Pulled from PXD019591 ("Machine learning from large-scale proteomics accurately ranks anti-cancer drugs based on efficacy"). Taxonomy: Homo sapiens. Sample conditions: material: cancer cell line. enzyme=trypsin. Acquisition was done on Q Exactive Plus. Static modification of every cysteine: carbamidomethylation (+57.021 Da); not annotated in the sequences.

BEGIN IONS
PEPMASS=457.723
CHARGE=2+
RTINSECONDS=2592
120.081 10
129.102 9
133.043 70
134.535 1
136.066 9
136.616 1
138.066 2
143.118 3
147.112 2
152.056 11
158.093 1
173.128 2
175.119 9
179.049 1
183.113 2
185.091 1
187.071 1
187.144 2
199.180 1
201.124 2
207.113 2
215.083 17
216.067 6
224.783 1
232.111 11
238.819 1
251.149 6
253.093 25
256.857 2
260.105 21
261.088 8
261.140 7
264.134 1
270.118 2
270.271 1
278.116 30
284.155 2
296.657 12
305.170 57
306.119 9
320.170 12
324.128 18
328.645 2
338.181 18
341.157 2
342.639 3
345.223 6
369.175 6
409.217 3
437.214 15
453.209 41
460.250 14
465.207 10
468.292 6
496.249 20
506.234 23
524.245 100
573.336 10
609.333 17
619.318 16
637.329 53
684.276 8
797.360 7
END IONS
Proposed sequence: SLHDALCV
Conf.: 0.70
Runners-up: SIHDALCV - 0.25
Marked peaks (first sequence): {"524.245": "b5", "133.043": "imm. C(cam)", "637.329": "b6", "453.209": "b4", "278.116": "y2", "506.234": "b5-H2O", "260.105": "y2-H2O", "496.249": "a5", "338.181": "b3", "324.128": "HDA internal", "609.333": "a6", "619.318": "b6-H2O", "437.214": "LHDA internal", "320.170": "b3-H2O", "797.360": "b7", "173.128": "a2", "183.113": "b2-H2O", "201.124": "b2"}